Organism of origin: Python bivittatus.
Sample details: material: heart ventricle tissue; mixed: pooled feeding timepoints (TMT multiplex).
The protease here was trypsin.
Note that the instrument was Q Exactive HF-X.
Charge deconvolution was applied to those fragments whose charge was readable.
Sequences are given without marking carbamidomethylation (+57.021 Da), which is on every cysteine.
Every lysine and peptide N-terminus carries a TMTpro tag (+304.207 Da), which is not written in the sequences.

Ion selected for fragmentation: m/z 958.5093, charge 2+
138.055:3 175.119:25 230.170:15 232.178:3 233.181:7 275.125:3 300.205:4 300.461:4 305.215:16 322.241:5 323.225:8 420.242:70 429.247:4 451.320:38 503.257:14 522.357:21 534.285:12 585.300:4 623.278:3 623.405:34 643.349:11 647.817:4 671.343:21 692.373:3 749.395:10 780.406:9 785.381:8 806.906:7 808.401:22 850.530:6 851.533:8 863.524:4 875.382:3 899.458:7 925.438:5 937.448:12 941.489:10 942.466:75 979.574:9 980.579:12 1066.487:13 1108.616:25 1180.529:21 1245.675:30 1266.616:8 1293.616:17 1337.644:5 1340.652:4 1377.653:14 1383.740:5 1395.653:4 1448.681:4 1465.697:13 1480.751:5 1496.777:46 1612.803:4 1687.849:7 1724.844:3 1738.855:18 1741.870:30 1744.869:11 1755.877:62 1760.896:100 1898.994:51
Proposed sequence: N(deam)NHHEENITAK
ID confidence: very strong
Elemental formula: C69[13C]14H132N20[15N]4O27 | Theoretical neutral mass: 1915.0045 Da | Precursor error: -0.2 ppm | Intensity explained: 44% | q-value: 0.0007 | Observed mass: 1915.004 Da
Peak labels:
138.055 3 ?
175.119 25 ?
230.170 15 ?
232.178 3 ?
233.181 7 ?
275.125 3 int(HH)
300.205 4 ?
300.461 4 ?
305.215 16 intact tag
322.241 5 ?
323.225 8 ?
420.242 70 b1
429.247 4 ?
451.320 38 y1
503.257 14 ?
522.357 21 y2
534.285 12 b2
585.300 4 ?
623.278 3 ?
623.405 34 y3
643.349 11 a3
647.817 4 ?
671.343 21 b3
692.373 3 ?
749.395 10 ?
780.406 9 a4
785.381 8 ?
806.906 7 ?
808.401 22 b4
850.530 6 y5
851.533 8 ?
863.524 4 ?
875.382 3 ?
899.458 7 ?
925.438 5 ?
937.448 12 b5
941.489 10 ?
942.466 75 ?
979.574 9 y6
980.579 12 ?
1066.487 13 b6
1108.616 25 y7
1180.529 21 b7
1245.675 30 y8
1266.616 8 ?
1293.616 17 b8
1337.644 5 ?
1340.652 4 ?
1377.653 14 ?
1383.740 5 ?
1395.653 4 ?
1448.681 4 b10-NH3
1465.697 13 b10
1480.751 5 ?
1496.777 46 y10
1612.803 4 ?
1687.849 7 ?
1724.844 3 ?
1738.855 18 ?
1741.870 30 ?
1744.869 11 ?
1755.877 62 ?
1760.896 100 ?
1898.994 51 ?